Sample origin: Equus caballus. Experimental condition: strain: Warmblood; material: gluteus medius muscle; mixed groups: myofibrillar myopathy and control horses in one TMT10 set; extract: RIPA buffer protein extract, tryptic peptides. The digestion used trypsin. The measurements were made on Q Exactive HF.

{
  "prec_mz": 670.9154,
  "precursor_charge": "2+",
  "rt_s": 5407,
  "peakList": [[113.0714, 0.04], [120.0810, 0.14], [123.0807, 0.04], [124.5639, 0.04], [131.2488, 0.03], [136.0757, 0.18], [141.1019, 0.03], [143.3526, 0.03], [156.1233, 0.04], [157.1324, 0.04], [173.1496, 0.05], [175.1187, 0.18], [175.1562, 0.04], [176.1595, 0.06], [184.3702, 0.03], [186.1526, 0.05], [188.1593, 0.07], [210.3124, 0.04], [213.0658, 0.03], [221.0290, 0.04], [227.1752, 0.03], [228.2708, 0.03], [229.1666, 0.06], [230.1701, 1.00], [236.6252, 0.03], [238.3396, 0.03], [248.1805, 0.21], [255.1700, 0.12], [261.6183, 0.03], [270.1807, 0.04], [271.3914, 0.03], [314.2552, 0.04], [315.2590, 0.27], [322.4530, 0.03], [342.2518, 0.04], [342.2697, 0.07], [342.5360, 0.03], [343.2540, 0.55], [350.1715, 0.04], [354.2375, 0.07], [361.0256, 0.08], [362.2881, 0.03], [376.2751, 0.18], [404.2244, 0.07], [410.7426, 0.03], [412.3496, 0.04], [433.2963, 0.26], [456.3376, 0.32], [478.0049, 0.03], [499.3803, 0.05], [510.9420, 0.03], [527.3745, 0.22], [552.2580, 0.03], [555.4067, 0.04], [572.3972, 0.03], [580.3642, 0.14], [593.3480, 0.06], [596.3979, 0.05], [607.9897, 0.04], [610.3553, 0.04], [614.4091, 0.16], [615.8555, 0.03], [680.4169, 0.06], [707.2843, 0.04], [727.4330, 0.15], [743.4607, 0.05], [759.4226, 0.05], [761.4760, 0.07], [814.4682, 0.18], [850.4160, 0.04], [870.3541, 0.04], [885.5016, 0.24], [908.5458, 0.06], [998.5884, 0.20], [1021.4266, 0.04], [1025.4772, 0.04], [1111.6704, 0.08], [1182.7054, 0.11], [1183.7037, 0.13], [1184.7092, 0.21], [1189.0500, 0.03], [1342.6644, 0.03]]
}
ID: (+229.16)-ILASFFGK(+229.16) (prob. 99%)
Share of listed intensity explained: 55%
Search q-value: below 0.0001
Protein match: Kynurenine--oxoglutarate transaminase 1 (KYAT1, A0A3Q2H247)
Precursor neutral mass: 1339.816 Da
Residues the ladder does not order: none
Peak annotations: y1 +K(+229.16) 376.2751 | y2 +G 433.2963 | y3 +F 580.3642 | y4 +F 727.4330 | y5 +S 814.4682 | y6 +A 885.5016 | y7 +L 998.5884 | b1 +(+229.16)-I 343.2540 | b2 +L 456.3376 | b3 +A 527.3745 | b4 +S 614.4091 | b5 +F 761.4760 | b6 +F 908.5458 | b4-H2O 596.3979 | b5-H2O 743.4607 | a1 315.2590 | a3 499.3803 | Imm-F 120.0810 | intact tag 230.1701